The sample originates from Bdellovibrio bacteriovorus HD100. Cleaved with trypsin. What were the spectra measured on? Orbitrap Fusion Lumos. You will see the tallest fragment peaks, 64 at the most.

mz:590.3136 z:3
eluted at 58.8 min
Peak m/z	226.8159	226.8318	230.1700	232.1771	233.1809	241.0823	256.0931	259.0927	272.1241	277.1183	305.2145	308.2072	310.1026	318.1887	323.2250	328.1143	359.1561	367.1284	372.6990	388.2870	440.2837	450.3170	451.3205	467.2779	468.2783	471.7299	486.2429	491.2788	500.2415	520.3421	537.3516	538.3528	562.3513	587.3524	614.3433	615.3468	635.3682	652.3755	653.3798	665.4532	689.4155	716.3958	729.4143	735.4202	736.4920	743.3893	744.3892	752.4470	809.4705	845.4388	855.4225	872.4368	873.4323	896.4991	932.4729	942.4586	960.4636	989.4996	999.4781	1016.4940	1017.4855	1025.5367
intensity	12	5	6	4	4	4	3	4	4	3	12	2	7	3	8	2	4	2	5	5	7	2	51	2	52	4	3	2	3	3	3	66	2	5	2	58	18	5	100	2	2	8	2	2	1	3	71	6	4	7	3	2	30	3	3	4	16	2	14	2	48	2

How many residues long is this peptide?
Residues: 10.

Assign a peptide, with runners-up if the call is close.
(+304.21)-YFEESGVDSK(+304.21) 0.99

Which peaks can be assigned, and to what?
  451.32 y1
  538.35 y2
  653.38 y3
  752.45 y4
  809.47 y5
  896.50 y6
  1025.54 y7
  468.28 b1
  615.35 b2
  744.39 b3
  873.43 b4
  960.46 b5
  1017.49 b6
  520.34 y2-H2O
  635.37 y3-H2O
  318.19 y3-H2O^2+
  735.42 y4-NH3
  855.42 b4-H2O
  942.46 b5-H2O
  999.48 b6-H2O
  440.28 a1
  587.35 a2
  716.40 a3
  845.44 a4
  932.47 a5
  241.08 internal EE-H2O
  259.09 internal EE
  272.12 internal GVD
  277.12 internal FE
  359.16 internal SGVD
  305.21 intact tag

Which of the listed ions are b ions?
b1, b2, b3, b4, b5 and b6.